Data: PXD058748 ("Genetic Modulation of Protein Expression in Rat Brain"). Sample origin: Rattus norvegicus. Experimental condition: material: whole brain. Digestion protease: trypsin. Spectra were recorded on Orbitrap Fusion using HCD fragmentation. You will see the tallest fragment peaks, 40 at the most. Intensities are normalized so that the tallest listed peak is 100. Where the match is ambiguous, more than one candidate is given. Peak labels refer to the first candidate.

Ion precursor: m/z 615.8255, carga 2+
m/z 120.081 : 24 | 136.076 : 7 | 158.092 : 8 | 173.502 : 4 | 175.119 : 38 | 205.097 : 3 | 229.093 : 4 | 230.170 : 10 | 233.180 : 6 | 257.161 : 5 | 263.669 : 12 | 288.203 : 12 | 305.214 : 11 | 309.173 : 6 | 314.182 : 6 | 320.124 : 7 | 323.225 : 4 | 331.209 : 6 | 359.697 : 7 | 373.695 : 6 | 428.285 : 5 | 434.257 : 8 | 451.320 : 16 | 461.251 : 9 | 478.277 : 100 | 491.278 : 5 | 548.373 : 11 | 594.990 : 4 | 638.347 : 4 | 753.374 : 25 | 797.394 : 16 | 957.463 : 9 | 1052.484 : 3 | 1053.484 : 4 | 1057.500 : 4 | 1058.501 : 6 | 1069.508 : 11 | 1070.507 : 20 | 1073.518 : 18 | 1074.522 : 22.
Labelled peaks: y4 = 478.277; y1 = 175.119; b4 = 753.374; imm F = 120.081; y7 = 797.394; whole tag = 305.214; y4-NH3 = 461.251; b6 = 957.463; y1-NH3 = 158.092; b1 = 434.257; internal GFD = 320.124; y3-NH3 = 314.182; y3 = 331.209; y2-NH3 = 257.161; b2 = 491.278; b3 = 638.347; internal GF = 205.097
Candidate peptides:
* (tmtpro)-EGFDFGVR (prob. 99%)
Modified residues: a TMTpro tag on the N-terminus | Chemical formula: C50[13C]7H84N12[15N]2O16 | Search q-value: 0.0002 | Observed mass: 1229.636 Da